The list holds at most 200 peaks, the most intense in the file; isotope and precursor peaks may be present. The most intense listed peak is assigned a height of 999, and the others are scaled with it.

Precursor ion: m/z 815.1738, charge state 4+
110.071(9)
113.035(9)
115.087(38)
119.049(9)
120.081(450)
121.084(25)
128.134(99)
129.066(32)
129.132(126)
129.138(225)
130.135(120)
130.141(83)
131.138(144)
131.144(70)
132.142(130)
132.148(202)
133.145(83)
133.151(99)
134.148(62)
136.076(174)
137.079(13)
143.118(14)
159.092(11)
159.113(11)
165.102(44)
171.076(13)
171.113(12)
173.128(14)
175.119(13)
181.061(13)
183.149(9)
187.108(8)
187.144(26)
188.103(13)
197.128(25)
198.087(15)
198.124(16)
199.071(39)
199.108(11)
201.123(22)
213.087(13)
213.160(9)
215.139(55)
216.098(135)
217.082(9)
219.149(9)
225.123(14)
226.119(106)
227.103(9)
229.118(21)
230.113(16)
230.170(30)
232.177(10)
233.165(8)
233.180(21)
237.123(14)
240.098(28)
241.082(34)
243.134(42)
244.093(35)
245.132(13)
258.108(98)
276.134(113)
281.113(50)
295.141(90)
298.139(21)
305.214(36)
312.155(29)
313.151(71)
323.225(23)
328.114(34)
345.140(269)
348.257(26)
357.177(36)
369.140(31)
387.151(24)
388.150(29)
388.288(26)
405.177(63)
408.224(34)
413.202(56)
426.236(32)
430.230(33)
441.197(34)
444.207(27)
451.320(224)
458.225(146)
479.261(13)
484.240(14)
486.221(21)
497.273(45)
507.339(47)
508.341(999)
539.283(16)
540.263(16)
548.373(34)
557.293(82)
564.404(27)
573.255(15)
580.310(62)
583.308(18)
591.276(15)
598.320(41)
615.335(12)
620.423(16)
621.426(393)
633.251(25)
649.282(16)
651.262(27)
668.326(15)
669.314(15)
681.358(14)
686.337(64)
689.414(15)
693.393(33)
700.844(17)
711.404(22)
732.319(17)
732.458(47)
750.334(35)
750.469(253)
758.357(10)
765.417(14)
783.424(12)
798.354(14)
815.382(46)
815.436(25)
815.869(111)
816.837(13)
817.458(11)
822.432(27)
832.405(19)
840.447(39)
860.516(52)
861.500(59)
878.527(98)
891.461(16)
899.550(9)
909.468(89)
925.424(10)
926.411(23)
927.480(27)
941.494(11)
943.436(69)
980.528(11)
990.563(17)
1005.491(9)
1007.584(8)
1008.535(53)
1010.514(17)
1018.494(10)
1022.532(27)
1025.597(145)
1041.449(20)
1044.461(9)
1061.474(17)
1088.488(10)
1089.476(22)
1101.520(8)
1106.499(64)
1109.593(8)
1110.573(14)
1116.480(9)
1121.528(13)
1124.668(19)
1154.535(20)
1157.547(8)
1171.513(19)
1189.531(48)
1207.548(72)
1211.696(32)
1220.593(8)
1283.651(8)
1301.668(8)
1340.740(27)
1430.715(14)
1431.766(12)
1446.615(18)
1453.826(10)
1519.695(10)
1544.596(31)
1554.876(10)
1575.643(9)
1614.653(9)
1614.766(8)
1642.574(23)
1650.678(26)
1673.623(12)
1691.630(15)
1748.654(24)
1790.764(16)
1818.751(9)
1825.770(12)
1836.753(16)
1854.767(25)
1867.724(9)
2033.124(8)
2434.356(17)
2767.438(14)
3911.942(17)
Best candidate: TNEIVEEQYTPQSLATLESVFQELGK[TMTpro]
Reliability: 99%
PTMs: a TMTpro tag on K26
Chemical formula: C138[13C]7H230N32[15N]2O50
Theoretical neutral mass: 3256.6676 Da
Cleavages seen: 20 of 25
Neutral mass: 3256.666 Da
Residues the ladder does not order: T1-N2, E7-Q8, P11-S13, L14-A15
Marked peaks: 120.081 -> imm F, 121.084 -> imm F isotope, 128.134 -> reporter ion, 129.132 -> reporter ion, 129.138 -> reporter ion, 130.135 -> reporter ion, 130.141 -> reporter ion, 131.138 -> reporter ion, 131.144 -> reporter ion, 132.142 -> reporter ion, 132.148 -> reporter ion, 133.145 -> reporter ion, 133.151 -> reporter ion, 134.148 -> reporter ion, 136.076 -> imm Y, 137.079 -> imm Y isotope, 143.118 -> internal LG-28, 159.113 -> internal SV-28, 171.113 -> internal LG, 173.128 -> internal SL-28, 187.108 -> internal SV, 187.144 -> internal TL-28, 188.103 -> a2, 197.128 -> internal TL-18, 198.087 -> b2-18, 198.124 -> internal PQ-28, 199.071 -> b2-17, 199.108 -> internal TP, 201.123 -> internal SL, 213.160 -> internal IV, 215.139 -> internal TL, 216.098 -> b2, 217.082 -> internal ES, 225.123 -> internal EI-18, 226.119 -> internal PQ, 229.118 -> internal VE, 230.113 -> internal EQ-28, 240.098 -> internal EQ-18, 243.134 -> internal EI, 244.093 -> internal NE, 258.108 -> internal EQ, 276.134 -> internal FQ, 295.141 -> internal PQS-18, 305.214 -> whole tag, 313.151 -> internal PQS, 328.114 -> b3-17, 345.140 -> b3, 357.177 -> internal NEI, 369.140 -> internal EEQ-18, 387.151 -> internal EEQ, 405.177 -> internal FQE, 426.236 -> internal PQSL, 430.230 -> a4, 441.197 -> b4-17, 451.320 -> y1, 458.225 -> b4, 486.221 -> internal VEEQ, 497.273 -> internal PQSLA, 508.341 -> y2, 539.283 -> b5-18, 540.263 -> b5-17, 557.293 -> b5, 598.320 -> internal PQSLAT, 621.426 -> y3, 668.326 -> b6-18, 669.314 -> b6-17, 686.337 -> b6, 732.458 -> y4-18, 750.469 -> y4, 798.354 -> b7-17, 860.516 -> y5-18, 861.500 -> y5-17, 878.527 -> y5, 925.424 -> b8-18, 926.411 -> b8-17, 943.436 -> b8, 1007.584 -> y6-18, 1025.597 -> y6, 1088.488 -> b9-18, 1089.476 -> b9-17, 1106.499 -> b9, 1124.668 -> y7, 1189.531 -> b10-18, 1207.548 -> b10, 1211.696 -> y8, 1340.740 -> y9, 1453.826 -> y10, 1519.695 -> b13, 1554.876 -> y11, 1614.766 -> b14-18, 2033.124 -> y16-18

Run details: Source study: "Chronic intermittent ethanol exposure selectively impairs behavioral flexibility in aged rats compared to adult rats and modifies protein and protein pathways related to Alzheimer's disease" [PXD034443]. Organism of origin: Rattus norvegicus. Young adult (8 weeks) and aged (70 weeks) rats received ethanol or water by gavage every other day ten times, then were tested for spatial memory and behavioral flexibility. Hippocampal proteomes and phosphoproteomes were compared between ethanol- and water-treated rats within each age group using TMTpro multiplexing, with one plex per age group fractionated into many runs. Experimental condition: material: hippocampus; time: aged (70 weeks old at start); tmt mix: ethanol gavage and water gavage rats; fraction: 20. Digestion: trypsin. Data were collected on Q Exactive HF.